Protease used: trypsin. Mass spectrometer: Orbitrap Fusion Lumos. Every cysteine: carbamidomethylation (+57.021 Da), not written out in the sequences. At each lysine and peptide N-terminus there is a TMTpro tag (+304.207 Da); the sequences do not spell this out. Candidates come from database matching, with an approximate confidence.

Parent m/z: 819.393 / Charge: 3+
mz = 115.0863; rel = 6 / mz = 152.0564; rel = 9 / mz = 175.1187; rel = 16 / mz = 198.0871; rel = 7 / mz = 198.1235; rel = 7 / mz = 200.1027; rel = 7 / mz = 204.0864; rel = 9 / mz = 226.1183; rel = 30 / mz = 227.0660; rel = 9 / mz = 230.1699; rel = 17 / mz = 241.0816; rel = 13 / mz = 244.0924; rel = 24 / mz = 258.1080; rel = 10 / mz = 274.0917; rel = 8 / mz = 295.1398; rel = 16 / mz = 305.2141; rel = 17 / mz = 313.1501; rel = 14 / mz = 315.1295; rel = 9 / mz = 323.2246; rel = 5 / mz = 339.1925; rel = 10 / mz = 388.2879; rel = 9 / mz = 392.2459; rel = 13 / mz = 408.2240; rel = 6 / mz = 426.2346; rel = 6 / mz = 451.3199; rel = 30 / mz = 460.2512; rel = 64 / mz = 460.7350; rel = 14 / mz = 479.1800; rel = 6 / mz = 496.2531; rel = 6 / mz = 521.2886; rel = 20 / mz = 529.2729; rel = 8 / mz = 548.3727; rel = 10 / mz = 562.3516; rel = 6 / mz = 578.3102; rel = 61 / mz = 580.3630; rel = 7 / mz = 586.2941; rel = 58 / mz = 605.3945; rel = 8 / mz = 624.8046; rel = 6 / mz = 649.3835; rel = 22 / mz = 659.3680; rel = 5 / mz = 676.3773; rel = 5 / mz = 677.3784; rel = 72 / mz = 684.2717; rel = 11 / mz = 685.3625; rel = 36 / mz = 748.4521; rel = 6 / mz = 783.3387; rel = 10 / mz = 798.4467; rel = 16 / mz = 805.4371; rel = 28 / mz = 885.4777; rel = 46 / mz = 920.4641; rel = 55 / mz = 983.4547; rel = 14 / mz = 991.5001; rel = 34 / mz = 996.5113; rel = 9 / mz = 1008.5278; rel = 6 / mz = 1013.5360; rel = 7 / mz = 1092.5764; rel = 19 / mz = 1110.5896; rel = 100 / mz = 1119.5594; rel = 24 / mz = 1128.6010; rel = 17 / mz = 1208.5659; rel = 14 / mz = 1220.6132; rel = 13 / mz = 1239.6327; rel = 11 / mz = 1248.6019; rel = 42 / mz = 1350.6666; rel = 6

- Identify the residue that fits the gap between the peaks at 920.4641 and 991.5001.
  The peaks are 71.0360 apart, matching alanine (A) with residue mass 71.0371.

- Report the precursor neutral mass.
  Evaluating 3 × (m/z − 1.00728) gives 2455.157 Da.

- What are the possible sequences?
  SEGVQDAQEPQSLVGS(ph)PSTR
How sure: 99%

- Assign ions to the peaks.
  y11-H3PO4 1110.5896; b4 677.3784; y4 460.2512; b3 578.3102; y6-H3PO4 586.2941; b6 920.4641; y9-H3PO4 885.4777; b9 1248.6019; y7-H3PO4 685.3625; b7 991.5001; internal PQ 226.1183; b5 805.4371; b8 1119.5594; internal QD 244.0924; a4 649.3835; b2 521.2886; whole tag 305.2141; y1 175.1187; internal PQS-H2O 295.1398; y8-H3PO4 798.4467; y11 1208.5659; internal PQS 313.1501; y9 983.4547; a9 1220.6132; b1 392.2459; y6 684.2717; y12-H3PO4 1239.6327; y7 783.3387; internal QE 258.1080; internal QDA 315.1295; y5-H3PO4 529.2729; y10-H3PO4 1013.5360; internal AQ 200.1027; internal PQ-CO 198.1235; internal PQSL 426.2346; b4-H2O 659.3680

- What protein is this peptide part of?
  Rho guanine nucleotide exchange factor 12 (Arhgef12, F8VQN6), residues 327 to 346.